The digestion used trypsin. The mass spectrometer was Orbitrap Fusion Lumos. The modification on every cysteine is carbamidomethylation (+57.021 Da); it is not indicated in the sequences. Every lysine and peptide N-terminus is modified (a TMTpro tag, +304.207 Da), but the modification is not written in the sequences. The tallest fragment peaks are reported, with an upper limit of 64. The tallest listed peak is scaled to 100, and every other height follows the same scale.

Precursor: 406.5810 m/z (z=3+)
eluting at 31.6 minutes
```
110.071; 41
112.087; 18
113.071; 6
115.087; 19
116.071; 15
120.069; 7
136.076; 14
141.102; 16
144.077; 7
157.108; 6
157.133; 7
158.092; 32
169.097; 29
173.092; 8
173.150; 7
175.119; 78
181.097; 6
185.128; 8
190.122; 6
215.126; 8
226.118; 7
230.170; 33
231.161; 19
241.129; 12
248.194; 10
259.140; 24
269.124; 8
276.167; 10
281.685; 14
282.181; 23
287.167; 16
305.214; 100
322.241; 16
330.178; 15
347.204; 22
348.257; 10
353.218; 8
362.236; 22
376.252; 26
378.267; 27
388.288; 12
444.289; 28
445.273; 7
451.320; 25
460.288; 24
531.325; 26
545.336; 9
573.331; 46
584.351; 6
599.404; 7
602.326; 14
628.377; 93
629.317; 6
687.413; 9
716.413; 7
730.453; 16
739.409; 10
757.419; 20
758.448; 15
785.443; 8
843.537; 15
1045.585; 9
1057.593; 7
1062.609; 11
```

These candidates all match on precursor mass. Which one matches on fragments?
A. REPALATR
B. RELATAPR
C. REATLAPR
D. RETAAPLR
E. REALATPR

The answer is A, REPALATR. The b and y ion matches total 10 for A, 4 for B, 4 for C, 4 for D and 4 for E.

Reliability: high
Peaks accounted for:
175.119,y1
276.167,y2
347.204,y3
460.288,y4
531.325,y5
628.377,y6
757.419,y7
231.161,b1^2
687.413,b3
758.448,b4
157.108,y1-H2O
158.092,y1-NH3
259.140,y2-NH3
330.178,y3-NH3
739.409,y7-H2O
573.331,b2-NH3
287.167,b2-NH3^2
730.453,a4
282.181,int(PAL)
353.218,int(PALA)
112.087,imm(R-NH3)
305.214,intact tag